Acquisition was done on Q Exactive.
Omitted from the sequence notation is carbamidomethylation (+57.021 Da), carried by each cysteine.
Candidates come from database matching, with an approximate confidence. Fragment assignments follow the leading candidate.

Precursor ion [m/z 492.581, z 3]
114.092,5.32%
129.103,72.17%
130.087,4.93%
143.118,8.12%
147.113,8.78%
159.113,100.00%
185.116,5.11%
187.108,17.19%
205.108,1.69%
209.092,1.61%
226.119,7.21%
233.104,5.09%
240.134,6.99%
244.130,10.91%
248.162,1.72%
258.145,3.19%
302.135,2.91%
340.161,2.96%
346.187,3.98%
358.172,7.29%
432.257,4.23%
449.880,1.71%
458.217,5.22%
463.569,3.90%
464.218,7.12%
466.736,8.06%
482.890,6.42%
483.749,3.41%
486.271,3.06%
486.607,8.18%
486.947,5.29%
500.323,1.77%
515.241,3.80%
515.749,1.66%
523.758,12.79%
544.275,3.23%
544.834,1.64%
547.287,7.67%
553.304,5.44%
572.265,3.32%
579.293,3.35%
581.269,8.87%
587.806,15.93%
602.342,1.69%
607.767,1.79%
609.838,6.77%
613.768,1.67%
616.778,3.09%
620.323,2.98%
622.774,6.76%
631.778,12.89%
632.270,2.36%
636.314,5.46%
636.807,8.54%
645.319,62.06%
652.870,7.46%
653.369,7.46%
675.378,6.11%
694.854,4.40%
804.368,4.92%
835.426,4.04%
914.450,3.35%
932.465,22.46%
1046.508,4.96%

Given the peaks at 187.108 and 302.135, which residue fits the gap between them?
Observed difference: 115.027. Matching residue: aspartate (D). Residue mass: 115.027.

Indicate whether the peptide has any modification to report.
No reportable modification.

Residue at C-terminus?
K, that is, lysine.

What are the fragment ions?
147.113 -> y1; 432.257 -> y3; 547.287 -> y4; 675.378 -> y5; 932.465 -> y7; 466.736 -> y7(2+); 1046.508 -> y8; 523.758 -> y8(2+); 587.806 -> y9(2+); 645.319 -> y10(2+); 694.854 -> y11(2+); 463.569 -> y11(3+); 187.108 -> b2; 302.135 -> b3; 544.275 -> b5; 129.103 -> y1-H2O; 130.087 -> y1-NH3; 258.145 -> y2-H2O; 914.450 -> y7-H2O; 515.241 -> y8-NH3(2+); 579.293 -> y9-NH3(2+); 636.314 -> y10-H2O(2+); 636.807 -> y10-NH3(2+); 159.113 -> a2; 244.130 -> internal DK; 358.172 -> internal DKN; 515.749 -> y8-NH3(2+) M+1

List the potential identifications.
{"SVDKNPCKDREK": "99%"}